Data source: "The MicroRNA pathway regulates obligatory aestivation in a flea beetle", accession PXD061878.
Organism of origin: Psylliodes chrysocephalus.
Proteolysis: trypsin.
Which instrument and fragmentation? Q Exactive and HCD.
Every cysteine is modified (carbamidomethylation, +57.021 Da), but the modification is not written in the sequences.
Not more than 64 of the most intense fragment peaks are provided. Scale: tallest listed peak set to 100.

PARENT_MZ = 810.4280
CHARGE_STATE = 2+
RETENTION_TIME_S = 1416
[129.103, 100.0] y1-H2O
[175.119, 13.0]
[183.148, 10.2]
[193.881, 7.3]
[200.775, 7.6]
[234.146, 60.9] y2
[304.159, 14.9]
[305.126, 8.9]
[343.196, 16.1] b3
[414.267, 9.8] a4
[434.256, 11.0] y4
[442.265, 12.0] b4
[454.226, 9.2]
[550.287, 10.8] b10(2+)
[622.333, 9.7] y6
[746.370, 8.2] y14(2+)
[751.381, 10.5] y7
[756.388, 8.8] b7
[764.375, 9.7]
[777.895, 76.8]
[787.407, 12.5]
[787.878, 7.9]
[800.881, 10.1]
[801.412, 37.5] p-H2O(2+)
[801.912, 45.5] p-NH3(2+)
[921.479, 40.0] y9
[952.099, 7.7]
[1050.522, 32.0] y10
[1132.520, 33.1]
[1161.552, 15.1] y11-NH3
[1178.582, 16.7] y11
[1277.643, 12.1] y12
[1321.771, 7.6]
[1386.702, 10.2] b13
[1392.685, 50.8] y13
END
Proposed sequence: KVDVQEGIETSSISK
Estimated confidence: 99%
Lower-ranked matches: n/a
Formula: C68H118N18O27
Theoretical neutral mass: 1618.8414 Da
Error: +0.0 ppm
Explained intensity: 69%
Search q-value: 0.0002
Source protein: Ig-like domain-containing protein (PSYICH_LOCUS13317, A0A9P0D3B4)
Neutral mass: 1618.841 Da